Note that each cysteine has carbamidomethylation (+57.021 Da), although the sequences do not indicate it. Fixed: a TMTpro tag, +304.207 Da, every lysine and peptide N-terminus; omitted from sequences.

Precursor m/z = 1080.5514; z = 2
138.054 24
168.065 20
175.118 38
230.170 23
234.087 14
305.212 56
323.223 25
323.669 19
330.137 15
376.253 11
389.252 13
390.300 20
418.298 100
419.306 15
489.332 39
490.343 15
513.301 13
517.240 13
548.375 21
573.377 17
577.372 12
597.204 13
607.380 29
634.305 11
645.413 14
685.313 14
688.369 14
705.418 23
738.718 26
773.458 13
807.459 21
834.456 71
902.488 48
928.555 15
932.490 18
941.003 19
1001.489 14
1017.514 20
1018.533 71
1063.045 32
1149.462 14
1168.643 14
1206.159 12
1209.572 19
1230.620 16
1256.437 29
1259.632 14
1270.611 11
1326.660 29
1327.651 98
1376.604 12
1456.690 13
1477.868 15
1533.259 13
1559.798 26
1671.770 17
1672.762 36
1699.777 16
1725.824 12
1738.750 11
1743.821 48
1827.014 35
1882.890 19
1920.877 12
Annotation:
175.118,y1 +R
389.252,y3 +TI
573.377,y5 +LA
773.458,y7 +EA
902.488,y8 +E
1017.514,y9 +D
1326.660,y12 +PPD
1671.770,y15 +SEE
418.298,b1 +L
489.332,b2 +A
705.418,b4 +SE
834.456,b5 +E
390.300,a1
548.375,a3
305.212,whole tag
Peptide: LASEEPPDDEEALATIR
Reliability: 99%
Modified residues: only the fixed ones | Error: -1.7 ppm | Backbone bonds with an ion: 10 of 16

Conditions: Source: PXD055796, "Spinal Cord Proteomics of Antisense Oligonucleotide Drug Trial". Sample source (organism): Homo sapiens. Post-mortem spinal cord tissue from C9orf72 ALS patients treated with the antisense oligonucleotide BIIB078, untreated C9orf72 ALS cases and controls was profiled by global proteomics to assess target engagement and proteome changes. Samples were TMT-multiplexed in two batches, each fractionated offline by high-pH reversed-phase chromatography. Experimental condition: run type: fraction series; material: spinal cord tissue; extract: high-pH reversed-phase peptide fraction; fraction: 28. The proteins underwent trypsin digestion. Fragmentation: HCD; instrument: Orbitrap Astral.